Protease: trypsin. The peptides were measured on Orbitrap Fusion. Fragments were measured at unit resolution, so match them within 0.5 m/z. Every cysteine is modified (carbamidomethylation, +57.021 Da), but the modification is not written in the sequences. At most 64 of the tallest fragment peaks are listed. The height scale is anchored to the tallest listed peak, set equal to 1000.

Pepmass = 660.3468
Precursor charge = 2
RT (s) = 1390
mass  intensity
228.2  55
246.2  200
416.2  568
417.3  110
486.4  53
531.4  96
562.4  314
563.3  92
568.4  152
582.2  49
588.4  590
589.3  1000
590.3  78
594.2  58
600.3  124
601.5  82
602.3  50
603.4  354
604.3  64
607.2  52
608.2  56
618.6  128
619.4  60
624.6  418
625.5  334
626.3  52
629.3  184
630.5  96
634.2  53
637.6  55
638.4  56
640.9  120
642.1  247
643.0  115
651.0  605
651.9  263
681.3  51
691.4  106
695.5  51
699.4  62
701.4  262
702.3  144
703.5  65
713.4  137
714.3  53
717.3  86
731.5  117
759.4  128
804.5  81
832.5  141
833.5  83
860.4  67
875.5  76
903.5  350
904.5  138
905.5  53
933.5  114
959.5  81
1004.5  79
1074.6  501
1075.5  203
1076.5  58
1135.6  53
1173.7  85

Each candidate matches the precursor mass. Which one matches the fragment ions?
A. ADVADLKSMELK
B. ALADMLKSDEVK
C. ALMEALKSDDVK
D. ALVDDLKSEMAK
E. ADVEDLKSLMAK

Chosen: C (ALMEALKSDDVK).

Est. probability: 99%
Interpreted peaks: 246.2 is y2 | 691.4 is y6 | 804.5 is y7 | 875.5 is y8 | 1004.5 is y9 | 1135.6 is y10 | 568.4 is y10^2 | 624.6 is y11^2 | 629.3 is b6 | 959.5 is b9 | 1074.6 is b10 | 1173.7 is b11 | 228.2 is y2-H2O | 651.0 is prec-H2O^2 | 630.5 is b6+i | 1075.5 is b10+i